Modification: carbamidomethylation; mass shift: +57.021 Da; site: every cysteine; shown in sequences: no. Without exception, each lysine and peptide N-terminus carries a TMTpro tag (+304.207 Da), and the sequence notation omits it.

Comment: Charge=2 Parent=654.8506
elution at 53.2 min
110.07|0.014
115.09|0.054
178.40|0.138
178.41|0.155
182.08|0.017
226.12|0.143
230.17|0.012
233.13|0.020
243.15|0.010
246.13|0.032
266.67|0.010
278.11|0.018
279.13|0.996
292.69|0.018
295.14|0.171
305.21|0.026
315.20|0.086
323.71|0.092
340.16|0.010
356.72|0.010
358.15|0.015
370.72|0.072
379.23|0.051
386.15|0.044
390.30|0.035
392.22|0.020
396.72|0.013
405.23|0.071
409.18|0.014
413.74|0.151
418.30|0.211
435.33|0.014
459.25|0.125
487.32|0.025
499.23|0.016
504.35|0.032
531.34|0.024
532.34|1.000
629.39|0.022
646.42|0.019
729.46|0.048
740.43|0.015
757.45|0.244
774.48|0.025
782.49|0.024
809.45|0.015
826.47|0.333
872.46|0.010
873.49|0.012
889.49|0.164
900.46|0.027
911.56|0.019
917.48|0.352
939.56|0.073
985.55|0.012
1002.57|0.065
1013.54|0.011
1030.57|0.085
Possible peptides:
  LNPQCIPY (0.99)
Mods: only the fixed ones
Formula: C53[13C]7H94N12[15N]2O16S
Precursor mass error: -0.2 ppm
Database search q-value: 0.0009
Protein: Poly(A)-specific ribonuclease PARN (PARN, O95453)
Position in protein: 539-546
Termini: one end was not made by the enzyme
Assigned peaks:
y1: 182.08
internal PQ: 226.12
y2: 279.13
intact tag: 305.21
internal NPQ: 340.16
internal PQC: 386.15
a1: 390.30
y3: 392.22
b1: 418.30
internal PQCI: 499.23
a2: 504.35
b2: 532.34
b3: 629.39
a4: 729.46
b4-17: 740.43
b4: 757.45
a5: 889.49
b5-17: 900.46
b5: 917.48
a6: 1002.57
b6-17: 1013.54
b6: 1030.57

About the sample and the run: Sample from Homo sapiens. The peptides come from proteins digested with trypsin. Instrument: Orbitrap Fusion Lumos (fragmentation by HCD).